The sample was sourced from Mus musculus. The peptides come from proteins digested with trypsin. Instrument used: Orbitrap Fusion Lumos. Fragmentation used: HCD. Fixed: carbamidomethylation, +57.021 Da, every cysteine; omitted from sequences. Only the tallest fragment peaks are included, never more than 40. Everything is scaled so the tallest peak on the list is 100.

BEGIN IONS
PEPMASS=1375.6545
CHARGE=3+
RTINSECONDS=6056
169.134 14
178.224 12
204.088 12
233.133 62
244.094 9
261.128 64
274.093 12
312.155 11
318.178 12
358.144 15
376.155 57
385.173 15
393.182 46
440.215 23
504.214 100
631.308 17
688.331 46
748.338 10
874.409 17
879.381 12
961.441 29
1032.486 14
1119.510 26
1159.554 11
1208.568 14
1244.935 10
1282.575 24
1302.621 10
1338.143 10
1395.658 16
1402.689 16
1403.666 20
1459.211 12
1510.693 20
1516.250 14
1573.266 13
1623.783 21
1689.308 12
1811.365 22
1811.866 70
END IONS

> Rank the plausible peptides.
M[Oxidation]LDQPFMTDIIEASSISHMPQLIDIYSASWGPTDNGK - 0.99

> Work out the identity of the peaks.
233.133,a2
244.094,int. DQ
261.128,b2
312.155,b3-CH4SO
318.178,y3
358.144,b3-H2O
376.155,b3
440.215,b4-CH4SO
504.214,b4
631.308,y6
688.331,y7
748.338,b6
874.409,y8
879.381,b7
961.441,y9
1032.486,y10
1119.510,y11
1282.575,y12
1302.621,y24²⁺
1338.143,y25²⁺
1395.658,y13
1459.211,y27²⁺
1510.693,y14
1573.266,y29²⁺
1623.783,y15
1689.308,y31²⁺
1811.365,y33²⁺
1811.866,y33²⁺ M+1

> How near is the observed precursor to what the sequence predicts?
A theoretical m/z of 1375.6478 puts the error at +4.8 ppm.

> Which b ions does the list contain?
b2, b3, b4, b6 and b7.